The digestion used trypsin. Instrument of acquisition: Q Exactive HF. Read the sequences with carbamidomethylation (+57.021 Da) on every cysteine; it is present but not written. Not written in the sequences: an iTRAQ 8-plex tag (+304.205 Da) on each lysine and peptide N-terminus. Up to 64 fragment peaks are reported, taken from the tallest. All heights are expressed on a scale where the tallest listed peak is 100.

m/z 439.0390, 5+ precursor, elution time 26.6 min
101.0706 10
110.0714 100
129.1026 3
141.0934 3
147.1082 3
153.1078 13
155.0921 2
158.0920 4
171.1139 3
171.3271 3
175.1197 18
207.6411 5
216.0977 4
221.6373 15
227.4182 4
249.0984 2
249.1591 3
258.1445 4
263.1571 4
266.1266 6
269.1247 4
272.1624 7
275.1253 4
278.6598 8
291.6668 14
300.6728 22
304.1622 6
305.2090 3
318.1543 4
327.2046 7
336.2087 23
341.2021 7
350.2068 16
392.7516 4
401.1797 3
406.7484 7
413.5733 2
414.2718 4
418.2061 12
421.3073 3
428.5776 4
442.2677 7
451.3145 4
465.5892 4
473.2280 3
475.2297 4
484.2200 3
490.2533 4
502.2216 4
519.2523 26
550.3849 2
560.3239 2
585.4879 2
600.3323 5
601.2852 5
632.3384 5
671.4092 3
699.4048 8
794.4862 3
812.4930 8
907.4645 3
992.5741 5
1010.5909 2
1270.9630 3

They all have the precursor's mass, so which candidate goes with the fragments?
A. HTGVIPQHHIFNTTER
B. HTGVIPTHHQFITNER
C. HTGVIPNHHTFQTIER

B
Counting the matched b and y ions gives 11 for A, 16 for B and 11 for C.

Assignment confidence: 99%
Interpreted peaks:
Q immonium 101.0706
H immonium 110.0714
y1-NH3 158.0920
y1 175.1197
int. TN 216.0977
b1(2+) 221.6373
int. TGV 258.1445
b2-H2O(2+) 263.1571
int. HQ 266.1266
b2(2+) 272.1624
int. HH 275.1253
b3-H2O(2+) 291.6668
b3(2+) 300.6728
y2 304.1622
cleaved tag 305.2090
b4-H2O(2+) 341.2021
b4(2+) 350.2068
y3-NH3 401.1797
b5(2+) 406.7484
a1 414.2718
y3 418.2061
b1 442.2677
y4-NH3 502.2216
y4 519.2523
b3 600.3323
int. PTHHQ 601.2852
y5 632.3384
a4 671.4092
b4 699.4048
b5-H2O 794.4862
b5 812.4930
y7 907.4645
b7-H2O 992.5741
b7 1010.5909